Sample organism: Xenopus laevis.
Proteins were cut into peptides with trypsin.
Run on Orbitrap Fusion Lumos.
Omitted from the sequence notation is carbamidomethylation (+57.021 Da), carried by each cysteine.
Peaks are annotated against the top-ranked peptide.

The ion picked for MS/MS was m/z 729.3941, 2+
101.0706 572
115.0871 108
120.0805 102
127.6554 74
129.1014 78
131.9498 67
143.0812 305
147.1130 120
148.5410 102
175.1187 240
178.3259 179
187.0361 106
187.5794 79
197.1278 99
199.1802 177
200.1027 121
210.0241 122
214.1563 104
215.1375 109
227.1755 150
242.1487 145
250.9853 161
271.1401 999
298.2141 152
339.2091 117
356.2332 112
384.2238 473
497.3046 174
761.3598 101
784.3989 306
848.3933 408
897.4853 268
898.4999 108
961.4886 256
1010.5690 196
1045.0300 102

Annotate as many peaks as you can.
175.1187 (y1); 761.3598 (y5); 848.3933 (y6); 961.4886 (y7); 143.0812 (b2); 271.1401 (b3); 384.2238 (b4); 497.3046 (b5); 784.3989 (y6-64); 897.4853 (y7-64); 1010.5690 (y8-64); 115.0871 (a2); 199.1802 (int. LL-28); 200.1027 (int. AQ); 214.1563 (int. QL-28); 227.1755 (int. LL); 242.1487 (int. QL); 101.0706 (Imm-Q)

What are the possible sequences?
AAQLLLSYYM[Oxidation]IR
Confidence: confident, 99%

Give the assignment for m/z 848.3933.
That peak, m/z 848.3933, is y6: the last 6 residues (SYYMIR), charge 1+.

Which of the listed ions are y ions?
y1, y5, y6 and y7.

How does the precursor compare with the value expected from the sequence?
Computed m/z 729.3947, giving -0.8 ppm error.

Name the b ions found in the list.
b2, b3, b4 and b5.